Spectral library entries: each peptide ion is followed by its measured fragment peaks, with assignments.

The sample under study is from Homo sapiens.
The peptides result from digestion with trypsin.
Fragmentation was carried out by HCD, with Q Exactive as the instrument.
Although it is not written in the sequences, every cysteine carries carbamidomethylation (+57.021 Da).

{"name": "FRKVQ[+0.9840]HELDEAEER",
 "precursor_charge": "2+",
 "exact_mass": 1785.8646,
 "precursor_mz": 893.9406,
 "peak_list": [[175.119, 0.490, "y1"], [223.476, 0.107], [223.490, 0.102], [223.551, 0.176], [287.150, 0.201, "b2-17"], [303.883, 0.076], [304.161, 0.554, "y2"], [304.177, 0.082, "b2"], [504.241, 0.235, "y4"], [633.282, 0.761, "y5"], [660.382, 0.298, "b5"], [719.409, 0.181], [737.420, 0.201], [742.359, 0.191, "b12^2"], [748.309, 0.072, "y6"], [806.885, 0.108, "b13^2"], [861.391, 0.159, "y7"], [863.922, 0.165], [872.926, 0.088], [875.506, 0.092], [876.411, 0.122], [876.508, 0.100], [876.916, 0.187], [884.932, 0.269, "prec-18^2"], [885.427, 1.000, "prec-17^2"], [886.705, 0.132], [887.185, 0.077], [901.258, 0.142], [901.771, 0.109], [926.482, 0.147, "b7"], [976.444, 0.097], [1127.495, 0.374, "y9"], [1154.594, 0.780, "b9"], [1256.534, 0.088, "y10"], [1283.638, 0.196, "b10"], [1355.613, 0.086, "y11"], [1455.714, 0.076, "a12"], [1483.709, 0.616, "b12"], [1612.756, 0.291, "b13"], [1630.777, 0.094]]}
Reliability: 0.99

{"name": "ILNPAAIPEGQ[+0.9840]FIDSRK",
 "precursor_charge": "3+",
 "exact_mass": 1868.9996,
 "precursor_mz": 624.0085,
 "peak_list": [[110.072, 0.105], [120.081, 0.206, "imm F"], [129.102, 0.399, "y1-18"], [141.102, 0.058, "internal-PA-28"], [147.113, 0.091, "y1"], [169.097, 0.124, "internal-PA"], [199.180, 0.477, "a2"], [200.139, 0.113, "internal-LN-28"], [212.103, 0.102, "internal-NP"], [227.175, 0.311, "b2"], [228.134, 0.089, "internal-LN"], [240.134, 0.534, "internal-PAA"], [283.140, 0.081, "internal-NPA"], [325.223, 0.237], [337.151, 0.097], [341.218, 0.086, "b3"], [353.218, 0.210, "internal-PAAI"], [354.177, 0.197, "internal-NPAA"], [390.245, 0.189, "y3"], [450.235, 0.056], [460.307, 0.053], [467.262, 0.071], [505.272, 0.097, "y4"], [510.602, 0.072, "y14^3"], [537.267, 0.064], [589.295, 0.471, "y10^2"], [618.357, 0.064, "y5"], [645.837, 0.066, "y11^2"], [662.324, 0.060], [694.871, 0.090], [765.413, 0.131], [765.900, 0.069], [951.488, 0.125, "y8"], [963.508, 0.093], [1019.543, 0.073], [1049.487, 0.096], [1080.526, 0.052, "y9"], [1177.583, 1.000, "y10"], [1290.665, 0.071, "y11"], [1361.705, 0.068, "y12"]]}
Reliability: 0.95